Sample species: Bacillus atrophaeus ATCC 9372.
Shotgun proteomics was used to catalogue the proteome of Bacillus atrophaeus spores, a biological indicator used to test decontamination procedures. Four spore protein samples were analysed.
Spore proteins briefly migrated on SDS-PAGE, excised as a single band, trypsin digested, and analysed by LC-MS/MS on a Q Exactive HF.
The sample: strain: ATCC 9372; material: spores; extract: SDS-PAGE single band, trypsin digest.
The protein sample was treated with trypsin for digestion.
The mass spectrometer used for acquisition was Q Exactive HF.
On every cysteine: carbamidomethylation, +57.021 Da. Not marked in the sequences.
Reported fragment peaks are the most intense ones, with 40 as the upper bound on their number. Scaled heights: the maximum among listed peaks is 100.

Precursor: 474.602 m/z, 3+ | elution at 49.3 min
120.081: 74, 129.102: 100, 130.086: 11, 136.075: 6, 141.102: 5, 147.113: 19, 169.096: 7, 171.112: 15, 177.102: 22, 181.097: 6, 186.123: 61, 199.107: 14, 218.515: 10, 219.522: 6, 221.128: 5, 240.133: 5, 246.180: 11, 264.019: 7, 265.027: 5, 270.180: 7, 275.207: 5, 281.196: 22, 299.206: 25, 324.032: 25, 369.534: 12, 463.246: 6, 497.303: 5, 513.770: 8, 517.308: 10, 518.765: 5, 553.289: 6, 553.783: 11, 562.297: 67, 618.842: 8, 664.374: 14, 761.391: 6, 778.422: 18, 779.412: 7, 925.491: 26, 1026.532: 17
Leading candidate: GKIPTFNFNQKK (near certain)
Formula: C66H104N18O17
Theoretical neutral mass: 1420.7827 Da
Cleavages seen: 9 of 11
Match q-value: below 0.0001
From protein: AppA (BATR1942_03325, A0ABM5LVI0)
Location: 344-355
Peak labels:
120.081: 74 "F immonium", 129.102: 100 "y(1)-18", 130.086: 11 "y(1)-17", 136.075: 6 "none", 141.102: 5 "b(3)-18^2", 147.113: 19 "y(1)", 169.096: 7 "b(2)-17", 171.112: 15 "internal PT-28", 177.102: 22 "none", 181.097: 6 "internal PT-18", 186.123: 61 "b(2)", 199.107: 14 "internal PT", 218.515: 10 "none", 219.522: 6 "none", 221.128: 5 "none", 240.133: 5 "none", 246.180: 11 "none", 264.019: 7 "none", 265.027: 5 "none", 270.180: 7 "none", 275.207: 5 "y(2)", 281.196: 22 "b(3)-18", 299.206: 25 "b(3)", 324.032: 25 "none", 369.534: 12 "none", 463.246: 6 "y(7)^2", 497.303: 5 "b(5)", 513.770: 8 "y(8)^2", 517.308: 10 "y(4)", 518.765: 5 "none", 553.289: 6 "y(9)-18^2", 553.783: 11 "y(9)-17^2", 562.297: 67 "y(9)^2", 618.842: 8 "y(10)^2", 664.374: 14 "y(5)", 761.391: 6 "y(6)-17", 778.422: 18 "y(6)", 779.412: 7 "none", 925.491: 26 "y(7)", 1026.532: 17 "y(8)"